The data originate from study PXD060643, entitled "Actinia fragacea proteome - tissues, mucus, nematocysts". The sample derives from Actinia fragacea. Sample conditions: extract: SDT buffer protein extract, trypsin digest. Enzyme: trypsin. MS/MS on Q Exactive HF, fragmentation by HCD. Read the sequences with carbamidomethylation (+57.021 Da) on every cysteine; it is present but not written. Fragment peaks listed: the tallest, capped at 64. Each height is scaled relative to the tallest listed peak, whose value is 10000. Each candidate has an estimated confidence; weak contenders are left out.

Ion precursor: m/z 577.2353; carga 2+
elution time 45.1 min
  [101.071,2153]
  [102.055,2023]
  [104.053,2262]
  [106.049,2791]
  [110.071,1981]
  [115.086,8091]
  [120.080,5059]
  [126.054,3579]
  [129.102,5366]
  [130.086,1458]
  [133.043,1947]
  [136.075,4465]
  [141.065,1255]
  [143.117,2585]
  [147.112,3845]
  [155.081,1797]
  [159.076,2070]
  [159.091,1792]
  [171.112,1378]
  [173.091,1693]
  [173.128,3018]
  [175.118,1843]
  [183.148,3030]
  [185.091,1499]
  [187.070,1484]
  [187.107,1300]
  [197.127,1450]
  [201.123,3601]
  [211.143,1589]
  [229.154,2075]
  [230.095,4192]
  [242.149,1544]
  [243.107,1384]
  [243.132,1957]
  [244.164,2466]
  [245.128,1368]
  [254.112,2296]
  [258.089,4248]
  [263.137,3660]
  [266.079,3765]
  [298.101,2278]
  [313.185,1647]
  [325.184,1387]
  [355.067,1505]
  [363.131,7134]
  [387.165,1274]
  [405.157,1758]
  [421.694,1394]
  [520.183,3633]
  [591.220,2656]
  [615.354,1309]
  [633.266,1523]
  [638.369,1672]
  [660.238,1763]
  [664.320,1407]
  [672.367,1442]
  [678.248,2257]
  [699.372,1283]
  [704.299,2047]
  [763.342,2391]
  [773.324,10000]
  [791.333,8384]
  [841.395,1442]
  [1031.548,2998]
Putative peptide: LPFCDASPCS (99%)
Mods: only the fixed ones; Calculated mass: 1152.4580 Da; Precursor mass error: -1.7 ppm; Cleavages seen: 6 of 9; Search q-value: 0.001; Source protein: Counting factor 60-like (LOC116299823, A0A6P8I8L1); Precursor neutral mass: 1152.456 Da; Termini: one end was not made by the enzyme
Annotation: 106.049 [y1], 120.080 [imm. F], 133.043 [imm. C(cam)], 183.148 [a2], 211.143 [b2], 266.079 [y2], 363.131 [y3], 405.157 [int. PFC], 520.183 [int. PFCD], 591.220 [int. PFCDA], 633.266 [b5], 678.248 [int. PFCDAS], 704.299 [b6], 763.342 [a7], 773.324 [b7-18], 791.333 [b7]